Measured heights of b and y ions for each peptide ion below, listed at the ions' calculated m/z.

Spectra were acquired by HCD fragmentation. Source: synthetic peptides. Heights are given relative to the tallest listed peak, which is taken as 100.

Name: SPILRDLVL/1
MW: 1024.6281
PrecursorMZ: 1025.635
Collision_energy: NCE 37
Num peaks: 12
185.092 53 b2
231.170 3 y2
298.176 100 b3
411.260 39 b4
567.361 34 b5
615.382 19 y5
682.388 72 b6
728.466 16 y6
795.472 20 b7
841.551 6 y7
894.541 27 b8
938.603 9 y8

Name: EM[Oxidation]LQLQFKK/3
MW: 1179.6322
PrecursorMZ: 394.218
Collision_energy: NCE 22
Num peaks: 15
147.113 4 y1
211.642 2 y3(2+)
275.208 2 y2
275.671 5 y4(2+)
277.085 2 b2
332.213 30 y5(2+)
390.169 1 b3
396.242 31 y6(2+)
422.276 11 y3
452.784 100 y7(2+)
518.228 3 b4
526.302 7 y8(2+)
550.335 7 y4
663.419 12 y5
791.477 2 y6

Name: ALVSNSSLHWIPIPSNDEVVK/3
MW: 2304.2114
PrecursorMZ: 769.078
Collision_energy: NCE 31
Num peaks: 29
147.113 5 y1
185.128 47 b2
246.181 4 y2
284.197 10 b3
345.250 3 y3
371.229 3 b4
444.227 34 y8(2+)
455.243 2 b9(2+)
474.292 5 y4
548.283 4 b10(2+)
549.295 4 y10(2+)
589.319 3 y5
653.351 3 b12(2+)
703.362 4 y6
767.407 3 y13(2+)
790.394 8 y7
887.447 100 y8
909.479 15 b9
910.981 2 y16(2+)
968.002 3 y17(2+)
1000.531 4 y9
1011.518 15 y18(2+)
1061.052 11 y19(2+)
1095.558 19 b10
1097.584 66 y10
1208.642 19 b11
1210.668 10 y11
1396.747 3 y12
1418.779 2 b13

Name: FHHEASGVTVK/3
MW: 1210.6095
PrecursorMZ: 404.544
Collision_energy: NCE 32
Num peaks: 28
147.113 95 y1
211.600 8 b3(2+)
223.652 2 y4(2+)
246.181 46 y2
276.122 50 b4(2+)
285.135 63 b2
295.679 4 y6(2+)
311.640 37 b5(2+)
347.229 70 y3
355.156 8 b6(2+)
383.667 23 b7(2+)
422.194 100 b3
433.201 11 b8(2+)
446.297 15 y4
464.248 23 y9(2+)
483.725 5 b9(2+)
503.319 45 y5
532.778 18 y10(2+)
551.236 31 b4
590.351 51 y6
622.273 13 b5
661.388 16 y7
709.305 4 b6
766.327 25 b7
790.430 12 y8
865.395 11 b8
927.489 5 y9
966.443 2 b9

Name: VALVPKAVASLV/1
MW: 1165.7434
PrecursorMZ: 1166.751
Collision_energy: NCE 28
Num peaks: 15
171.113 2 b2
284.197 22 b3
383.265 9 b4
480.318 2 b5
488.308 1 y5
608.413 4 b6
679.450 34 b7
778.519 40 b8
784.493 100 y8
849.556 23 b9
883.561 7 y9
936.588 12 b10
996.645 5 y10
1049.672 24 b11
1067.682 3 y11

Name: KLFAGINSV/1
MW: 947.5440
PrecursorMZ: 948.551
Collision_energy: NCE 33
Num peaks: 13
205.118 7 y2
242.186 11 b2
319.161 22 y3
389.255 14 b3
432.245 2 y4
460.292 53 b4
517.313 56 b5
560.304 14 y6
630.397 100 b6
707.372 10 y7
744.440 28 b7
820.456 3 y8
831.472 17 b8

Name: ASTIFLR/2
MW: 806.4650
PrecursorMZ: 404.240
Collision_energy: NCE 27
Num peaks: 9
159.076 12 b2
175.119 11 y1
260.124 2 b3
274.681 11 y4(2+)
288.203 11 y2
435.271 100 y3
548.355 51 y4
649.403 47 y5
736.435 15 y6

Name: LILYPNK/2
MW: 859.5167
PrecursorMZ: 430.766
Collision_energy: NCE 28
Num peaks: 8
147.113 3 y1
227.175 35 b2
261.156 5 y2
340.259 4 b3
358.208 100 y3
521.272 26 y4
634.356 75 y5
747.440 14 y6

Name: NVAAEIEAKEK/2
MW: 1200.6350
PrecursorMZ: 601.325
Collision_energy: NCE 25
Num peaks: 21
147.113 5 y1
214.119 97 b2
276.155 6 y2
285.156 43 b3
356.193 14 b4
404.250 5 y3
423.732 1 y7(2+)
459.251 3 y8(2+)
475.287 10 y4
485.235 10 b5
494.769 57 y9(2+)
544.303 14 y10(2+)
598.320 4 b6
604.330 14 y5
717.414 16 y6
727.362 2 b7
798.399 1 b8
846.457 21 y7
917.494 41 y8
988.531 100 y9
1055.537 3 b10

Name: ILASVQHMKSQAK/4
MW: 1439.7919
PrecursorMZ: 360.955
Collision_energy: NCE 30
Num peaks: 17
147.113 43 y1
218.150 35 y2
227.175 20 b2
346.208 7 y3
346.692 3 y6(2+)
352.859 2 y9(3+)
381.869 3 y10(3+)
415.221 76 y7(2+)
433.241 49 y4
479.250 24 y8(2+)
528.785 45 y9(2+)
561.336 49 y5
572.301 100 y10(2+)
607.819 54 y11(2+)
692.376 74 y6
829.435 73 y7
957.493 16 y8

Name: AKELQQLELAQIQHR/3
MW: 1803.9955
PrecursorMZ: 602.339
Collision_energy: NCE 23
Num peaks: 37
175.119 6 y1
200.139 26 b2
277.164 4 y4(2+)
312.178 11 y2
329.182 9 b3
341.193 8 y5(2+)
349.695 3 b6(2+)
376.712 11 y6(2+)
406.237 3 b7(2+)
433.254 13 y7(2+)
440.236 22 y3
442.266 5 b4
470.759 13 b8(2+)
497.775 5 y8(2+)
527.301 12 b9(2+)
553.320 24 y4
554.317 12 y9(2+)
562.819 9 b10(2+)
570.325 6 b5
618.346 10 y10(2+)
626.848 10 b11(2+)
681.379 33 y5
682.376 27 y11(2+)
683.390 8 b12(2+)
698.383 7 b6
738.918 29 y12(2+)
747.420 2 b13(2+)
752.416 24 y6
803.439 100 y13(2+)
811.467 6 b7
815.949 6 b14(2+)
865.500 13 y7
940.510 18 b8
994.543 6 y8
1053.594 9 b9
1124.631 6 b10
1252.690 3 b11